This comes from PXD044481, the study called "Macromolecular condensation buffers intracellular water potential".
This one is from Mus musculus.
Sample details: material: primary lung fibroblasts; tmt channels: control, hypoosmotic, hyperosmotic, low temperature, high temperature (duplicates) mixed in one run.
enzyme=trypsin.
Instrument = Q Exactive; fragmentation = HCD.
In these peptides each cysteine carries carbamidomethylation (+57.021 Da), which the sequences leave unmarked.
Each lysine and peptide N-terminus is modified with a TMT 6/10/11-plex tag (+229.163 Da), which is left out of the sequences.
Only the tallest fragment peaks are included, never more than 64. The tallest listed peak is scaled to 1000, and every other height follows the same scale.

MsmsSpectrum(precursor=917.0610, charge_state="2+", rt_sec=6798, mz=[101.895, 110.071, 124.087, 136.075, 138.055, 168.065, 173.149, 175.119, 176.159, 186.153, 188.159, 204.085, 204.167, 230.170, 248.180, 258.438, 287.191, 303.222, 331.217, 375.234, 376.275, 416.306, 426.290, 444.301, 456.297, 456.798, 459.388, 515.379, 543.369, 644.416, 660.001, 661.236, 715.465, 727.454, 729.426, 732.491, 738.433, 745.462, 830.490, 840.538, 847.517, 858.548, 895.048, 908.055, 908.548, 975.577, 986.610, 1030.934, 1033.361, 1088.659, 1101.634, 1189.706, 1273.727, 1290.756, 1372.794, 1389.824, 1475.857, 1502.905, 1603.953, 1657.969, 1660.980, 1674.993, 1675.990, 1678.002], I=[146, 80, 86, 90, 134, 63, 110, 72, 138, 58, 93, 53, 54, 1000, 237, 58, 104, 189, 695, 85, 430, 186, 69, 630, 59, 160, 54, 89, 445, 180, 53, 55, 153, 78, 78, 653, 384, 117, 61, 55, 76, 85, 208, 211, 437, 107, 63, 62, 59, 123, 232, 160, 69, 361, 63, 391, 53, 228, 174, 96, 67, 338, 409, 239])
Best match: TIVTTLQDSIRK
Confidence: very strong, 99%
Matched intensity: 65%
Bond coverage: 9 of 11
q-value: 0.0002
Protein match: Thrombospondin-1 (Thbs1, P35441)
Residues: 289-300
Protein's organism: Mus musculus
Peak identities:
230.170,cleaved tag
303.222,a1
331.217,b1
376.275,y1
416.306,a2
426.290,b2-H2O
444.301,b2
515.379,a3
543.369,b3
644.416,b4
715.465,y4-NH3
727.454,b5-H2O
729.426,b11²⁺
732.491,y4
745.462,b5
830.490,y5-NH3
840.538,b6-H2O
847.517,y5
858.548,b6
908.055,precursor-H2O²⁺
908.548,precursor-NH3²⁺
975.577,y6
986.610,b7
1088.659,y7
1101.634,b8
1189.706,y8
1273.727,y9-NH3
1290.756,y9
1372.794,y10-NH3
1389.824,y10
1502.905,y11